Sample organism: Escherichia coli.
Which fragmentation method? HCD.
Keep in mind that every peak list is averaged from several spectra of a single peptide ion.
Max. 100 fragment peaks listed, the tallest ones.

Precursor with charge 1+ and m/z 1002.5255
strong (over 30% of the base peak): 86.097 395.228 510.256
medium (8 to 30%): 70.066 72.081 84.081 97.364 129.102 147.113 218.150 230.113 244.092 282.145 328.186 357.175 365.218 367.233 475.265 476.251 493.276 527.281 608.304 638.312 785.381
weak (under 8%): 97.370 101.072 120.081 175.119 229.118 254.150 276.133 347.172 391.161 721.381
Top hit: Q(-17.03)AVLDQFAK
Assignment confidence: 99%
PTMs: cyclisation to pyroglutamate on Q1; Monoisotopic mass: 1001.5182 Da; From protein: Probable quinol monooxygenase YgiN (ygiN, P0ADU2); Location: 18-26; Taxon: Escherichia coli
Annotation:
immonium V: 72.081
immonium K-NH3: 84.081
immonium L/I: 86.097
immonium Q: 101.072
immonium F: 120.081
y1-H2O: 129.102
y1: 147.113
y2: 218.150
internal LD: 229.118
internal DQ: 244.092
a3: 254.150
internal QF: 276.133
b3: 282.145
internal VLD: 328.186
internal QFA: 347.172
internal LDQ: 357.175
y3: 365.218
a4: 367.233
internal DQF: 391.161
b4: 395.228
y4-H2O: 475.265
y4-NH3: 476.251
y4: 493.276
b5: 510.256
y5: 608.304
b6: 638.312
y6: 721.381
b7: 785.381